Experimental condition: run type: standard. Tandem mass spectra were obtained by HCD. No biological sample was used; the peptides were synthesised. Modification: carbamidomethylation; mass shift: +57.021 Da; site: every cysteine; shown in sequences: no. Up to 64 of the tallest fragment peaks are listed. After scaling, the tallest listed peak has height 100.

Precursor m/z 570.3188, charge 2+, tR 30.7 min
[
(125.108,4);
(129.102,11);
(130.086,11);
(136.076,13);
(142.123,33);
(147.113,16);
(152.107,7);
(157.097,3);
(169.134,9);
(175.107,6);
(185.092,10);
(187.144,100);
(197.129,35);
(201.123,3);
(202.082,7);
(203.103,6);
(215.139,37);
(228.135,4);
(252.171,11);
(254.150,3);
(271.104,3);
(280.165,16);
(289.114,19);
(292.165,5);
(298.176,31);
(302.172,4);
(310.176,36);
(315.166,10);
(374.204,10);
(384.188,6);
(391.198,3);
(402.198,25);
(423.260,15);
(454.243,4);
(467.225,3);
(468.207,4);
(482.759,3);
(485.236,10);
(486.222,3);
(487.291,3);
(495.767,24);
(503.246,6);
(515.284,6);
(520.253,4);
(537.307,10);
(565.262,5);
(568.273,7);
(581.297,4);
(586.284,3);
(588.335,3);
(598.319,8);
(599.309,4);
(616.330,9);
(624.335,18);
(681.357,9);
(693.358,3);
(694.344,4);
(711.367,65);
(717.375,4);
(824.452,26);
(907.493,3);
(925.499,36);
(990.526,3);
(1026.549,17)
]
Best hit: ITTLSSNLYK
Confidence: 99%
Next best: none in contention
Calculated mass: 1138.6234 Da
Matched intensity: 73%
Measured neutral mass: 1138.623 Da
Order not fixed by the main ion series: none
Labelled peaks: 129.102 [y1-H2O], 130.086 [y1-NH3], 136.076 [imm. Y], 147.113 [y1], 175.107 [TT-CO internal], 185.092 [TT-H2O internal], 187.144 [a2], 197.129 [b2-H2O], 201.123 [LS internal], 202.082 [SN internal], 203.103 [TT internal], 215.139 [b2], 228.135 [NL internal], 271.104 [SSN-H2O internal], 289.114 [SSN internal], 292.165 [y2-H2O], 298.176 [b3-H2O], 302.172 [TLS internal], 310.176 [y2], 315.166 [SNL internal], 391.198 [NLY internal], 402.198 [LSSN internal], 423.260 [y3], 454.243 [y8-H2O^2], 537.307 [y4], 624.335 [y5], 693.358 [y6-H2O], 694.344 [y6-NH3], 711.367 [y6], 717.375 [b7], 824.452 [y7], 907.493 [y8-H2O], 925.499 [y8], 1026.549 [y9]